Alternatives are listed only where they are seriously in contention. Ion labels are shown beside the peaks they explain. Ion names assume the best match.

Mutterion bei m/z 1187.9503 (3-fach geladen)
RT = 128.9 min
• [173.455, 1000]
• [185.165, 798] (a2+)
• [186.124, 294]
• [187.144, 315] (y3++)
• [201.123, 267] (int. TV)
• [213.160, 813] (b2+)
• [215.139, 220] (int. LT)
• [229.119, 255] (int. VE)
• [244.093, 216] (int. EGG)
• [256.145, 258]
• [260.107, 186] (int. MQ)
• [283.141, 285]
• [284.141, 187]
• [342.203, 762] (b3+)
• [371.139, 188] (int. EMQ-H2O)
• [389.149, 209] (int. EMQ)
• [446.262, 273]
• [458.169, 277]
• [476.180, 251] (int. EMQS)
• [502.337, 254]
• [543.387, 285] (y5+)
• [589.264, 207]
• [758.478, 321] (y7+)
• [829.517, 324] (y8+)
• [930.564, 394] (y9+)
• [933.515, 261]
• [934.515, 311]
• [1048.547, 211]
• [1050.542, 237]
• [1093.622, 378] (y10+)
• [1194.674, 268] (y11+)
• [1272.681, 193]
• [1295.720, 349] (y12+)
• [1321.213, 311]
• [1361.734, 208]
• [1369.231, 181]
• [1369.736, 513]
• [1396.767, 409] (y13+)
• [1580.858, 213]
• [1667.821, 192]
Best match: LVEMQSEGGAAGTVHGSLQAGALTTTYTASQGLLLK at M+1
Chance of being right: 0.55
Lower-ranked matches: LVEMQSEGGAAGTVHGSLEAGALTTTYTASQGLLLK - 0.35
More than one peptide fits the precursor and some of the fragments.

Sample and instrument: The analysed material came from Fusobacterium nucleatum subsp. nucleatum ATCC 23726. Experimental condition: strain: ATCC 23726; material: cells; genome: NZ_CP028109.1. Peptides were produced with trypsin as the protease. Acquired on Orbitrap Fusion with HCD.